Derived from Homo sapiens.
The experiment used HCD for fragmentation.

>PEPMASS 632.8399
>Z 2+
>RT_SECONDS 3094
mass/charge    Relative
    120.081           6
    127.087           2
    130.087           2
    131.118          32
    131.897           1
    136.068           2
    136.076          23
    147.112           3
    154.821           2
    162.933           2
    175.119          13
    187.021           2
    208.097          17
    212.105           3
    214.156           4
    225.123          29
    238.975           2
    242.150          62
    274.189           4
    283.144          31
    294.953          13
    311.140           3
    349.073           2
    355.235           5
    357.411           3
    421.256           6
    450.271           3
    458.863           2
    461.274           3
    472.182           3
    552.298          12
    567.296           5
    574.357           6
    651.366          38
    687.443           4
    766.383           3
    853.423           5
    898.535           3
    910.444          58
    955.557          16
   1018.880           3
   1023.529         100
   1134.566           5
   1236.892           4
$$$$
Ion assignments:
1023.529 → y9
242.150 → b2
910.444 → y8
651.366 → y5
225.123 → b2-NH3
175.119 → y1
552.298 → y4
421.256 → y3
120.081 → Imm-F
853.423 → y7
1134.566 → y10-NH3
567.296 → y10-H2O^2
355.235 → b3
274.189 → y2
214.156 → a2
766.383 → y6
Putative IDs:
1) LQLGSDVMFVR (confidence 99%)
Modified residues: none
Precursor error: +0.6 ppm
Intensity explained: 65%
From protein: pre-mRNA splicing regulator USH1G (USH1G, Q495M9)